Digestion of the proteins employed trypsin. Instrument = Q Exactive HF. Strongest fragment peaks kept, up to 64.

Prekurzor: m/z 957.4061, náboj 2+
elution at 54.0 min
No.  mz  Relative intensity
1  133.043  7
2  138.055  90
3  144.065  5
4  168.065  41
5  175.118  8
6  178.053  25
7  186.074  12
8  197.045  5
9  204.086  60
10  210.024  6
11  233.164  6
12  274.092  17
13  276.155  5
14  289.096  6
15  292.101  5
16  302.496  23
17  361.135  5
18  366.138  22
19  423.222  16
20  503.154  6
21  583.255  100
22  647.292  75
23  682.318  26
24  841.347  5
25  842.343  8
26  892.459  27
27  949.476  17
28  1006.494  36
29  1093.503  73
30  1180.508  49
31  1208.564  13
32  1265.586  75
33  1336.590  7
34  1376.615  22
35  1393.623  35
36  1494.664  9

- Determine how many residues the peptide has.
  A total of 18 residues.

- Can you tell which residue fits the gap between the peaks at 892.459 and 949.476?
  The peaks are 57.017 apart, matching glycine (G) with residue mass 57.021.

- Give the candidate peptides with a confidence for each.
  {"GTDSC[Carbamidomethyl]QGDSGGPLVC[Carbamidomethyl]FEK": "firm, 99%"}

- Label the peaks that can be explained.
  immonium C(cam) (133.043); y2 (276.155); internal-C[Carbamidomethyl]Q (289.096); b4 (361.135); y3 (423.222); b5-H2O (503.154); y4 (583.255); y5 (682.318); y7 (892.459); y8 (949.476); y9 (1006.494); y11 (1208.564); y12 (1265.586); y13-NH3 (1376.615); y13 (1393.623)
Probable second peptide in the scan: FLC[Carbamidomethyl]TGGVSPYADPNTC[Carbamidomethyl]R [z=2] - y1 (175.118); y5 (647.292); y10 (1180.508); y12 (1336.590); y14 (1494.664)